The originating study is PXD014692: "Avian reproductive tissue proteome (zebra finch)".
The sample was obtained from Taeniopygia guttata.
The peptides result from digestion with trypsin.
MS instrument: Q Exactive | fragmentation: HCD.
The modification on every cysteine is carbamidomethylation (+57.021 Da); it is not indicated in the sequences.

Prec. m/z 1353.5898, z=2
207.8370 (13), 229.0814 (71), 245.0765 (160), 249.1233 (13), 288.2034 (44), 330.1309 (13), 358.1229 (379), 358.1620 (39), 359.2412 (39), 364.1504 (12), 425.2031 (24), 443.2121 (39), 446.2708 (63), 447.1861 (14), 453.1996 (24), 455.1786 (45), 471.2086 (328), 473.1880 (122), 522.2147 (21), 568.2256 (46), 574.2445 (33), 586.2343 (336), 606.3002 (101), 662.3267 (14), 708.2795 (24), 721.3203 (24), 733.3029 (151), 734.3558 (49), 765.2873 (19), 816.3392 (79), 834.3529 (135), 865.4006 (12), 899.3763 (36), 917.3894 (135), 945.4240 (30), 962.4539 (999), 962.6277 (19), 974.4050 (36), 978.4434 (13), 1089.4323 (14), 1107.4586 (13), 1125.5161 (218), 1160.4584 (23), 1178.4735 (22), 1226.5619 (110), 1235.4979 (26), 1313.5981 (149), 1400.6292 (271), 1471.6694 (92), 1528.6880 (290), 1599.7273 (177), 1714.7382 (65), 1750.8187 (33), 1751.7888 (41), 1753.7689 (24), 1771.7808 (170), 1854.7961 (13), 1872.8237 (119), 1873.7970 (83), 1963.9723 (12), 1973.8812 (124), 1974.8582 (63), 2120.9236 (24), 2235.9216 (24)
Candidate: [+42.0106]-ADELDFTTGDAGASSTYPMQCSALR
Reliability: 0.99
Chemical formula: C112H172N30O44S2
Theoretical neutral mass: 2705.1585 Da
Mass error: +2.4 ppm
Protein: Eukaryotic translation initiation factor 5A (EIF5A2, A0A674GCF2)
Organism: Taeniopygia guttata
Neutral mass: 2705.165 Da
Fragment annotation:
207.8370 13 unknown
229.0814 71 b(2)
245.0765 160 int DE
249.1233 13 int FT
288.2034 44 y(2)
330.1309 13 a(3)
358.1229 379 b(3)
358.1620 39 int DEL
359.2412 39 y(3)
364.1504 12 int DFT
425.2031 24 unknown
443.2121 39 a(4)
446.2708 63 y(4)
447.1861 14 unknown
453.1996 24 b(4)-H2O
455.1786 45 unknown
471.2086 328 b(4)
473.1880 122 int DELD
522.2147 21 unknown
568.2256 46 b(5)-H2O
574.2445 33 unknown
586.2343 336 b(5)
606.3002 101 y(5)
662.3267 14 unknown
708.2795 24 unknown
721.3203 24 unknown
733.3029 151 b(6)
734.3558 49 y(6)
765.2873 19 unknown
816.3392 79 b(7)-H2O
834.3529 135 b(7)
865.4006 12 y(7)
899.3763 36 unknown
917.3894 135 b(8)-H2O
945.4240 30 y(8)-NH3
962.4539 999 y(8)
962.6277 19 unknown
974.4050 36 b(9)-H2O
978.4434 13 y(19)-H2O++
1089.4323 14 b(10)-H2O
1107.4586 13 b(10)
1125.5161 218 y(9)
1160.4584 23 b(11)-H2O
1178.4735 22 b(11)
1226.5619 110 y(10)
1235.4979 26 b(12)
1313.5981 149 y(11)
1400.6292 271 y(12)
1471.6694 92 y(13)
1528.6880 290 y(14)
1599.7273 177 y(15)
1714.7382 65 y(16)
1750.8187 33 unknown
1751.7888 41 unknown
1753.7689 24 y(17)-H2O
1771.7808 170 y(17)
1854.7961 13 y(18)-H2O
1872.8237 119 y(18)
1873.7970 83 unknown
1963.9723 12 unknown
1973.8812 124 y(19)
1974.8582 63 unknown
2120.9236 24 y(20)
2235.9216 24 unknown